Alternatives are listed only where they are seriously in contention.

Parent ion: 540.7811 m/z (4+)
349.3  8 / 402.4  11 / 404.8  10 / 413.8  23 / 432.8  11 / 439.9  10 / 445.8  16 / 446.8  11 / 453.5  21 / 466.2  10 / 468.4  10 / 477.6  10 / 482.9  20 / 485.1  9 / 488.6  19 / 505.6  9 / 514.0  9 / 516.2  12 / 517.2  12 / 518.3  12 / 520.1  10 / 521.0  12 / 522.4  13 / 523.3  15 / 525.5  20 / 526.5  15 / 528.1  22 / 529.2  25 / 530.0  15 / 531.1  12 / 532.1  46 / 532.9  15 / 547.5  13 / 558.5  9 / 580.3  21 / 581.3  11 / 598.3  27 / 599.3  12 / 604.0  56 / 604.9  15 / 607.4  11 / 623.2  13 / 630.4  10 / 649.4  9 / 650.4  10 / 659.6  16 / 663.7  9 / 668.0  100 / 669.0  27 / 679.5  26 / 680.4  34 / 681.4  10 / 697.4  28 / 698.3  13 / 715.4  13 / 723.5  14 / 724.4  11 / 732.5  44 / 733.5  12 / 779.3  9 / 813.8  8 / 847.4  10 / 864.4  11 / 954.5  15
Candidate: QLVEQVEQIQKEQNYQR 0.99
Modifications: none; Chemical formula: C92H150N28O32; Theoretical neutral mass: 2159.0971 Da; Error: -0.8 ppm; Matched intensity: 34%; Bonds covered: 5 of 16; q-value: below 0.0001; Protein's organism: Mus musculus; Precursor neutral mass: 2159.095 Da; Residues whose order the peaks leave open: Q1-V6, Q10-N14, Y15-R17
Marked peaks:
m/z 466.2: y3
m/z 547.5: y8 2+
m/z 580.3: y4 or b5-H2O
m/z 598.3: b5 or b10 2+
m/z 604.0: y9 2+
m/z 668.0: y10 2+
m/z 680.4: b6-NH3
m/z 681.4: b6-NH3 isotope
m/z 697.4: b6
m/z 698.3: b6 isotope
m/z 732.5: y11 2+
m/z 954.5: b8

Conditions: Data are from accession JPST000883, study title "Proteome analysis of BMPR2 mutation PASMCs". In terms of species, the sample is from Mus musculus. Sample details: material: pulmonary artery smooth muscle cells; treatment: hypoxia. The digesting enzyme was trypsin. MS used: Orbitrap Fusion ETD. MS2 resolution: low (0.5 m/z tolerance).